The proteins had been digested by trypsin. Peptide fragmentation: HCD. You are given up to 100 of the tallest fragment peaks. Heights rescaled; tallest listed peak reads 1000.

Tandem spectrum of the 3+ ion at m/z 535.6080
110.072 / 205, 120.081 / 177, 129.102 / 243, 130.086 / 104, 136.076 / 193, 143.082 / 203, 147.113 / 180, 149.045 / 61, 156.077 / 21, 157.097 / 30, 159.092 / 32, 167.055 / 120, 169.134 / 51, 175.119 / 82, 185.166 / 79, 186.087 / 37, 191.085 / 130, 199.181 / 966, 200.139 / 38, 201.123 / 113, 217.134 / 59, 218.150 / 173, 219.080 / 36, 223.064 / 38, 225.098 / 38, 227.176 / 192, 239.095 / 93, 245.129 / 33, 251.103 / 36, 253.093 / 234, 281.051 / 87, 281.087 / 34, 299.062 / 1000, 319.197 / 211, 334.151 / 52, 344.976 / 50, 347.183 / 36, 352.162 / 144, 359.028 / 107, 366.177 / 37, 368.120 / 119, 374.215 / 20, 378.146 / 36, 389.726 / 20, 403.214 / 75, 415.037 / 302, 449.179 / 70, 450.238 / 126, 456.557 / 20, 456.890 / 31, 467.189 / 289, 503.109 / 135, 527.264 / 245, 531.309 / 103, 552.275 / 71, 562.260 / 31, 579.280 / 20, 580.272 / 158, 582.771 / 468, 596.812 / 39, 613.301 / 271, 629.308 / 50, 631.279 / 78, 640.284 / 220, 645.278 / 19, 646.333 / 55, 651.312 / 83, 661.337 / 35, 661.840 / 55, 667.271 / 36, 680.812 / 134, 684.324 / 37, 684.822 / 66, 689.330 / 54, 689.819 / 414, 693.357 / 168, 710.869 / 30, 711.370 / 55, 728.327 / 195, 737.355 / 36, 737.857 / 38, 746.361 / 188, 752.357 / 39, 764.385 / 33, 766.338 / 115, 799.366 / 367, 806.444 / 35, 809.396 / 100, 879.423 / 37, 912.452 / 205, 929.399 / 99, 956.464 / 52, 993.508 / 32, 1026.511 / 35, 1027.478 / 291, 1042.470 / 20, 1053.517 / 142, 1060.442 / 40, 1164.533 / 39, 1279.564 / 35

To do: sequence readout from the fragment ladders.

With a charge of 3+, the precursor at m/z 535.6080 amounts to 1603.802 Da as a neutral molecule.

y fragments, read from the C-terminus, starting with one water and one proton (19.018):
y1 147.113: +128.095 = K
y2 218.150: +71.037 = A
y3 319.197: +101.047 = T
y4 450.238: +131.041 = M
y5 613.301: +163.063 = Y
y6 728.327: +115.026 = D
y7 799.366: +71.039 = A
y8 912.452: +113.086 = L/I
y9 1027.478: +115.026 = possibly D
y10 1164.533: +137.055 = H
y11 1279.564: +115.031 = D
Subtracting the last y ion from MH+: 325.25 = a gap, not read here

The b series goes from the N-terminus, and its starting value is a proton (1.007):
b2 227.176: +226.169 = possibly L/I + L/I
b? 693.357: +466.181 = a gap, not read here
b? 806.444: +113.087 = L/I

The complement of y 1279.564 lies 99.08 from b 227.176: V

That gives [226.169]VDH[115.026]LADYMTAK; these steps do not settle the rest. Mass does not tell L from I, so L stands for either.

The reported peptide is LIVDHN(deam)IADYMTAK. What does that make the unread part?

Gap 226.169 -> LI (226.168)
Gap 115.026 -> N(deam) (115.027)
The peptide's calculated mass is 1603.792 Da.

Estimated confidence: 0.90
Ions assigned: imm. H (110.07), y1-H2O (129.10), y1-NH3 (130.09), imm. Y (136.08), y1 (147.11), a2 (199.18), y2-H2O (200.14), y2-NH3 (201.12), y2 (218.15), int(DH-CO) (225.10), b2 (227.18), int(DH) (253.09), y3 (319.20), b6(2+) (347.18), int(VDH) (352.16), int(HN(deam)I) (366.18), int(DHN(deam)) (368.12), y4 (450.24), int(VDHN(deam)) (467.19), y10(2+) (582.77), y5 (613.30), y11-H2O(2+) (631.28), y11(2+) (640.28), y12-H2O(2+) (680.81), y12(2+) (689.82), b6 (693.36), y6 (728.33), y13-H2O(2+) (737.36), y13-H2O(2+) M+1 (737.86), y13(2+) (746.36), y7 (799.37), b7 (806.44), y8 (912.45), y9 (1027.48), y10 (1164.53), y11 (1279.56)